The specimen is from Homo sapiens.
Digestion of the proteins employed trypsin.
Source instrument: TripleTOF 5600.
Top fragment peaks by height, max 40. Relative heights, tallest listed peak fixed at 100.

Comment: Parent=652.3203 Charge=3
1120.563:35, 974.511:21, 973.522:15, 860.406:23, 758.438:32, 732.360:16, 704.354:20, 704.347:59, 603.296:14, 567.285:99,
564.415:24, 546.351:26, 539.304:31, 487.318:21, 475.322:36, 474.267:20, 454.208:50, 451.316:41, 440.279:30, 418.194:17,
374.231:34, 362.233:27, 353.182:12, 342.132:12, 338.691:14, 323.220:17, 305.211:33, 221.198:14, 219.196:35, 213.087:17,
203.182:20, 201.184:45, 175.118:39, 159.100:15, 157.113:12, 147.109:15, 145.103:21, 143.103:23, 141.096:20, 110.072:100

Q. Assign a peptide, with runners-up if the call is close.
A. [iTRAQ8plex]-C[Methylthio]LHMFLQEEAIDR
Est. probability: 0.99

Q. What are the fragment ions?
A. 110.072 is imm(H) | 175.118 is y1 | 305.211 is intact tag | 418.194 is b4^2 | 454.208 is b1 | 474.267 is y4 | 539.304 is a2 | 567.285 is b2 | 603.296 is b7-H2O^2 | 704.354 is b3 | 732.360 is y6 | 860.406 is y7 | 1120.563 is y9

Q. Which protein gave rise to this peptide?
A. Sorting nexin-12 (SNX12, Q9UMY4), residues 141 to 153.

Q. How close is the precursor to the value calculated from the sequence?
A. Using the theoretical m/z of 652.3212, one obtains an error of -1.4 ppm.

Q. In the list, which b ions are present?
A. b1, b2, b3 and b4.

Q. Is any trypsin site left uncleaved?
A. None present.